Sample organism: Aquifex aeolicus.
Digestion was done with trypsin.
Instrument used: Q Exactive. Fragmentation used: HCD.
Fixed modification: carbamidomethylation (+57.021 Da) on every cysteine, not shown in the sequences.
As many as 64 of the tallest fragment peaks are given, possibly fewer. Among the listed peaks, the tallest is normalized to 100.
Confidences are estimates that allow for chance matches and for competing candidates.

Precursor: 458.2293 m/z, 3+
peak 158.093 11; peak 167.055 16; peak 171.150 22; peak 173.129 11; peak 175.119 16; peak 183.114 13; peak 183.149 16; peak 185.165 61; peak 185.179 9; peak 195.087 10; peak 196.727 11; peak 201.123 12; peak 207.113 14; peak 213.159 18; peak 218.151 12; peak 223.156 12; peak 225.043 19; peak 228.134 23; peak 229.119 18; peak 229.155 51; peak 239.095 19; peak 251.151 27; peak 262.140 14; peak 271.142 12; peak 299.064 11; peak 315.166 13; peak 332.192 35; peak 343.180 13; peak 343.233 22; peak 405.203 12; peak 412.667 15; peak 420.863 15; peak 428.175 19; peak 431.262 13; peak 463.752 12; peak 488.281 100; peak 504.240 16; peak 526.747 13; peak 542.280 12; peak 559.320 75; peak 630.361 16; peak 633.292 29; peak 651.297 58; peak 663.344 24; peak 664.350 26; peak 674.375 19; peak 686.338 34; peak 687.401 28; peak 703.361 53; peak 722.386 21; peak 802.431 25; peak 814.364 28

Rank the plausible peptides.
KYETEYAGVNAK, confident, 99%

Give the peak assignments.
488.281,y5
559.320,y6
651.297,b5
332.192,y3
633.292,b5-H2O
814.364,b6
228.134,int AGV
722.386,y7
504.240,b4-H2O
315.166,y3-NH3
431.262,y4
201.123,y2-NH3
271.142,int GVN
218.151,y2